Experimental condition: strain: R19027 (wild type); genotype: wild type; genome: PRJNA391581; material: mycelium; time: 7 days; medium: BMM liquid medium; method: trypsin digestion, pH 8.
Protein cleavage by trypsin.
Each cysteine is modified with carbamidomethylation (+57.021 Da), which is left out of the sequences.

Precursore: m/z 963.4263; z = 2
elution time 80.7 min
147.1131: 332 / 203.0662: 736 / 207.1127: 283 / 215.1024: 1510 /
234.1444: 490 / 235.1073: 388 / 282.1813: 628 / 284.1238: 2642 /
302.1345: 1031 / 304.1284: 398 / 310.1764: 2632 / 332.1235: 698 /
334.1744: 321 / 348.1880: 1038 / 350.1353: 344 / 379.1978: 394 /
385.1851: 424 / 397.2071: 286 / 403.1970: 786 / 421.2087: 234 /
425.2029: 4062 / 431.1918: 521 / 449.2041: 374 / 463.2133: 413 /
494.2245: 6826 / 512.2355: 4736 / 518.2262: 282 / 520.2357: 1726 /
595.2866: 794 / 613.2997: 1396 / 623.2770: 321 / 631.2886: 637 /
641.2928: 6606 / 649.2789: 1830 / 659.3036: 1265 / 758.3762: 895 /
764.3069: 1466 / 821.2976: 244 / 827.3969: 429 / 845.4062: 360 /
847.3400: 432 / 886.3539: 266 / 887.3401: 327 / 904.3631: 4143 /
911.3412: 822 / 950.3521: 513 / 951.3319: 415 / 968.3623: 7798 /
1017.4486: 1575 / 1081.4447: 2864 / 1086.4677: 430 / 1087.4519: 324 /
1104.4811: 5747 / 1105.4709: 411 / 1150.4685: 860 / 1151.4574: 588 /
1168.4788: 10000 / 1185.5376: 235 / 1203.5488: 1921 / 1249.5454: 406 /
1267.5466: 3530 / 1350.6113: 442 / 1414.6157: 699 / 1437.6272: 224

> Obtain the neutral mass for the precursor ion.
Applying (m/z − 1.00728) × 2 yields 1924.838 Da.

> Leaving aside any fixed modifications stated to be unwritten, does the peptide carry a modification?
Yep: cyclisation to pyroglutamate on the N-terminus and oxidation on M11.

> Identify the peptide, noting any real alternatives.
[Gln->pyro-Glu]-QVVDSFVSLGM[Oxidation]DEGDNSK, probability 0.99

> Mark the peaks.
ion	m/z
y1	147.1131
internal DS	203.0662
internal SF-CO	207.1127
internal VD	215.1024
y2	234.1444
internal SF	235.1073
a3	282.1813
internal VDS-H2O	284.1238
internal VDS	302.1345
b3	310.1764
internal DSF-H2O	332.1235
internal SFV	334.1744
y3	348.1880
internal DSF	350.1353
a4	397.2071
internal SFVS	421.2087
b4	425.2029
internal VDSF	449.2041
y4	463.2133
b5-H2O	494.2245
b5	512.2355
y5	520.2357
b6-H2O	641.2928
y6	649.2789
b6	659.3036
b7	758.3762
y7	764.3069
b8-H2O	827.3969
b8	845.4062
y8-CH4SO	847.3400
y9-CH4SO	904.3631
y8	911.3412
y9-H2O	950.3521
y9-NH3	951.3319
y9	968.3623
y10-CH4SO	1017.4486
y10	1081.4447
y11-CH4SO	1104.4811
y11-H2O	1150.4685
y11-NH3	1151.4574
y11	1168.4788
y12-CH4SO	1203.5488
y12-H2O	1249.5454
y12	1267.5466
y13-CH4SO	1350.6113
y13	1414.6157